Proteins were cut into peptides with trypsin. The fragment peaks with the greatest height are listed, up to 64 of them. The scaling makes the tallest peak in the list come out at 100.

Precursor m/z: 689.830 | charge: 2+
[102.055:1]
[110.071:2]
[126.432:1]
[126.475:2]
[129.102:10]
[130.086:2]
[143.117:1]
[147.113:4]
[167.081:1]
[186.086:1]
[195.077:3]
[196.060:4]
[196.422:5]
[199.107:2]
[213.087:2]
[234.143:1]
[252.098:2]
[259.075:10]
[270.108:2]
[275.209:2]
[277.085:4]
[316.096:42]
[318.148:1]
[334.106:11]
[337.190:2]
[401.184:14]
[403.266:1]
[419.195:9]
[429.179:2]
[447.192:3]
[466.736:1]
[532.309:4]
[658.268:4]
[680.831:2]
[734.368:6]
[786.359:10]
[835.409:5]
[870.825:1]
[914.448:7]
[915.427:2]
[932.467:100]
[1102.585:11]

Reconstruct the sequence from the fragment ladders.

From precursor m/z 689.830 and charge 2+, the neutral mass comes to 1377.645 Da.

y ions, from the C-terminus, starting at water plus a proton (19.018):
y1 147.113: +128.095 = K
y2 275.209: +128.096 = K
y3 403.266: +128.057 = Q
y4 532.309: +129.043 = E
y6 734.368: +202.059 = a gap consistent with A + M, or D + S
y7 835.409: +101.041 = T
y8 932.467: +97.058 = P
MH+ minus the last y ion: 446.19 = a gap (residues unknown)

b ladder, starting at 1.007 for a proton, read from the N-terminus:
b2 277.085: +276.078 = a gap consistent with E + M(+15.99)
b3 334.106: +57.021 = G
b4 447.192: +113.086 = L/I

The steps fix [gap 276.078]GLPT[gap 202.059]EQKK, where a mass stands for residues that they leave open. Leu and Ile weigh the same, so both are written L.

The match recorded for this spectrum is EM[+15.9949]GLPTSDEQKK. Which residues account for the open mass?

The gap of 276.078 is EM[+15.9949], calculated 276.078.
The gap of 202.059 is SD, calculated 202.059.
Calculated mass 1377.645 Da; observed 1377.645 Da.

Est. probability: 99%
Peak annotations: 147.113 [y1], 275.209 [y2], 403.266 [y3], 532.309 [y4], 734.368 [y6], 835.409 [y7], 932.467 [y8], 466.736 [y8++], 277.085 [b2], 334.106 [b3], 447.192 [b4], 129.102 [y1-H2O], 130.086 [y1-NH3], 914.448 [y8-H2O], 213.087 [b2-CH4SO], 259.075 [b2-H2O], 270.108 [b3-CH4SO], 316.096 [b3-H2O], 429.179 [b4-H2O], 102.055 [a1], 419.195 [a4], 680.831 [prec-H2O++], 199.107 [internal PT], 318.148 [internal M[+15.9949]GL], 658.268 [internal PTSDEQ]